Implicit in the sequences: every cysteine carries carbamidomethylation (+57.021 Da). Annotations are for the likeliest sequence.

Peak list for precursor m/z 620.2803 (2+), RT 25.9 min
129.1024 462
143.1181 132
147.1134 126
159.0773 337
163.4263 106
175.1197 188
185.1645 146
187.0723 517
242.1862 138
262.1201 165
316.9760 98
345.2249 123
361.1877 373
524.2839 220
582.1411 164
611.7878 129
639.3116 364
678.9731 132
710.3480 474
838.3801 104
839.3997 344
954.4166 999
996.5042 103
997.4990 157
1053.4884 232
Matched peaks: a2 = 159.0773 | y1 = 175.1197 | b2 = 187.0723 | y4 = 524.2839 | y5 = 639.3116 | y6 = 710.3480 | y7 = 839.3997 | y8 = 954.4166 | y9 = 1053.4884
Possible peptides:
* DAVDQ(+0.98)ADSYVR 99%
Matched intensity: 58%; Bond coverage: 7 of 10; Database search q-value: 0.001; Precursor neutral mass: 1238.546 Da; Order not shown by the fragments: D1-A2, S8-V10

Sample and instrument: Peptides were produced with trypsin as the protease. Instrument and fragmentation method: LTQ Orbitrap Elite, HCD.